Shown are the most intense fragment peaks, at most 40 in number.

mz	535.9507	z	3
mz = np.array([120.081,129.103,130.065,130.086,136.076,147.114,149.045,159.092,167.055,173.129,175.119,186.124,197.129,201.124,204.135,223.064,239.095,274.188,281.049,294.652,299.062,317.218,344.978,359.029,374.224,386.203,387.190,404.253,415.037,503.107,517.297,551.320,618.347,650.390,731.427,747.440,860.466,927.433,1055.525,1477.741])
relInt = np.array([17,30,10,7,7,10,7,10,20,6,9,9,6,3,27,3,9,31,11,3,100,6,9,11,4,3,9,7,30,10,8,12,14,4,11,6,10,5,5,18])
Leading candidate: KGDRWESPVFSIGK [99%]
Modified residues: none; Molecular formula: C73H112N20O21; Precursor error: -0.5 ppm; Intensity explained: 34%; Taxon: Verticillium dahliae; Precursor neutral mass: 1604.830 Da; Order not shown by the fragments: D3-S7
Annotation: 147.114: y1 +K; 204.135: y2 +G; 317.218: y3 +I; 404.253: y4 +S; 551.320: y5 +F; 650.390: y6 +V; 747.440: y7 +P; 374.224: y7²⁺; 1477.741: y13; 186.124: b2 +KG; 1055.525: b9; 129.103: y1-H2O; 130.086: y1-NH3; 120.081: immonium F; 159.092: immonium W

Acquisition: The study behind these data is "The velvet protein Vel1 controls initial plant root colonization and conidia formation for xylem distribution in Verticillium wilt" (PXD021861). The analysed material came from Verticillium dahliae JR2. Sample details: strain: JR2; material: mycelium; medium: potato dextrose medium; time: 72 h growth; extract: GFP-Trap affinity pull-down. Proteins were proteolysed with trypsin. MS/MS acquired on Q Exactive HF. These are deconvoluted peaks, so an ion of higher charge, the precursor included, can appear at its 1+ m/z.